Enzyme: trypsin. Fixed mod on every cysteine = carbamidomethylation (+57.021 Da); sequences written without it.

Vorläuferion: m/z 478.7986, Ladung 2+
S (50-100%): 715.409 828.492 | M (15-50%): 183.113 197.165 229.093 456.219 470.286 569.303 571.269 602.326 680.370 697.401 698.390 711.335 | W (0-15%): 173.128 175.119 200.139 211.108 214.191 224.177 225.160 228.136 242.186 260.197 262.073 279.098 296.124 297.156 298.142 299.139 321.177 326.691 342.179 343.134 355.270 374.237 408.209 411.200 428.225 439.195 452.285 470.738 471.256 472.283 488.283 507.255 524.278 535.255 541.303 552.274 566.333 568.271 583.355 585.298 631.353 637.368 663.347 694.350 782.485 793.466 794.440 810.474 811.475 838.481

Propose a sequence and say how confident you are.
#1 KLLNNNIK (0.99)

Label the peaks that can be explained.
715.409 y(6), 828.492 y(7), 602.326 y(5), 456.219 internal LNNN, 697.401 b(6), 680.370 b(6)-NH3, 470.286 precursor-NH3++, 229.093 internal NN, 488.283 y(4), 585.298 y(5)-NH3, 242.186 b(2), 566.333 b(5)-NH3, 343.134 internal NNN, 224.177 b(2)-H2O, 225.160 b(2)-NH3, 228.136 internal LN, 374.237 y(3), 342.179 internal LNN, 583.355 b(5), 260.197 y(2), 810.474 b(7), 471.256 y(4)-NH3, 355.270 b(3), 782.485 a(7), 214.191 a(2), 200.139 internal LN-CO, 452.285 b(4)-NH3

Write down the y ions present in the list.
y2, y3, y4, y5, y6 and y7.